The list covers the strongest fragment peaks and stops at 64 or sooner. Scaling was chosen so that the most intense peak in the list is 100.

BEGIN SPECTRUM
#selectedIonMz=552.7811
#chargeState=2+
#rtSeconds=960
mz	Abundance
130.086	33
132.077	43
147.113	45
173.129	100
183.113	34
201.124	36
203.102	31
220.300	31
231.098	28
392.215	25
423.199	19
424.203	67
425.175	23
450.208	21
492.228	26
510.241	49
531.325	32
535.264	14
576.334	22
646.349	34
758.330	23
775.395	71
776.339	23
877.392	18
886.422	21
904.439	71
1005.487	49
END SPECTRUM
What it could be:
#1 VTEEDRLDK: 99%
Modifications: none | Calculated monoisotopic mass: 1103.5459 Da | Precursor mass error: +1.6 ppm | Bonds covered: 6 of 8 | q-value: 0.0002 | From protein: Complement C3 (C3, A0A9L0RG95) | Residues: 1600-1608 | Taxon: Equus caballus | Observed mass: 1103.548 Da
Ions assigned: 130.086 y1-NH3+, 147.113 y1+, 173.129 a2+, 183.113 b2-H2O+, 201.124 b2+, 203.102 int TE-CO, 231.098 int TE, 531.325 y4+, 646.349 y5+, 775.395 y6+, 886.422 y7-H2O+, 904.439 y7+, 1005.487 y8+

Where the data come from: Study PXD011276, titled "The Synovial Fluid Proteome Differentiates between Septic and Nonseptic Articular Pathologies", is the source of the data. The specimen is from Equus caballus. Conditions of this sample: material: synovial fluid; health: healthy; collection: post mortem, abattoir; extract: ProteoMiner low-abundance protein enrichment, on-bead tryptic digest. Proteins were proteolysed with trypsin. Instrument = Q Exactive.